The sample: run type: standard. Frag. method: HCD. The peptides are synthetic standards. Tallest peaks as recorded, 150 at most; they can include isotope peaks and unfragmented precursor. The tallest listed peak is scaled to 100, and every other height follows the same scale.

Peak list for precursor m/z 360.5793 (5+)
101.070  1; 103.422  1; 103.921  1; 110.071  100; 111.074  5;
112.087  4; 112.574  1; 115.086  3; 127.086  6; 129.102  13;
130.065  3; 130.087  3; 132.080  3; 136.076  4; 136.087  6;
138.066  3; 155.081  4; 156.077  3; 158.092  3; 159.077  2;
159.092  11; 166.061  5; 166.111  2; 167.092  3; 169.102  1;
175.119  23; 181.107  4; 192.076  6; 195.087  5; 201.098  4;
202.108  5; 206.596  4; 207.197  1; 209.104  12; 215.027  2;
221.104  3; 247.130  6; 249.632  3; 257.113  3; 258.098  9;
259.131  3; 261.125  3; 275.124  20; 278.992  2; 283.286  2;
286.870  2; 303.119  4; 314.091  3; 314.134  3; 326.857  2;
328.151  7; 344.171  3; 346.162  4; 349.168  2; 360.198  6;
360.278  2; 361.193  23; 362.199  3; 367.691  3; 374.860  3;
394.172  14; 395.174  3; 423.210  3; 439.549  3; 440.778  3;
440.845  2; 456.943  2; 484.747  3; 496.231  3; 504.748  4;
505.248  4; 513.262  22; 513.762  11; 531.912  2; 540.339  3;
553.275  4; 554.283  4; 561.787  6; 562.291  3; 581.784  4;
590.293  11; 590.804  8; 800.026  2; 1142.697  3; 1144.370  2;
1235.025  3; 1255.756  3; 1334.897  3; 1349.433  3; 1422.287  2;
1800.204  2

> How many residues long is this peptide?
14 amino acid residues.

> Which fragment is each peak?
  175.12 y1 +R
  249.63 y3(2+) +HW
  484.75 y6(2+) +WRQ
  513.26 y7(2+) +G
  561.79 y8(2+) +P
  374.86 y8(3+)
  590.29 y9(2+) +G
  439.55 y10(3+) +H
  209.10 b2 +AH
  346.16 b3 +H
  158.09 y1-NH3
  344.17 y2-NH3
  504.75 y7-NH3(2+)
  553.28 y8-NH3(2+)
  581.78 y9-NH3(2+)
  328.15 b3-H2O
  181.11 a2
  127.09 int(GP-CO)
  155.08 int(GP)
  167.09 int(HG-CO)
  195.09 int(HG)
  247.13 int(HH-CO)
  275.12 int(HH)
  101.07 imm Q
  110.07 imm H
  112.09 imm R-NH3
  159.09 imm W
  111.07 imm H isotope
  505.25 y7-NH3(2+) isotope
  513.76 y7(2+) isotope
  562.29 y8(2+) isotope

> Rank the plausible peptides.
AHHHHGPGWRQHWR
Assignment confidence: 99%
Could also be: none found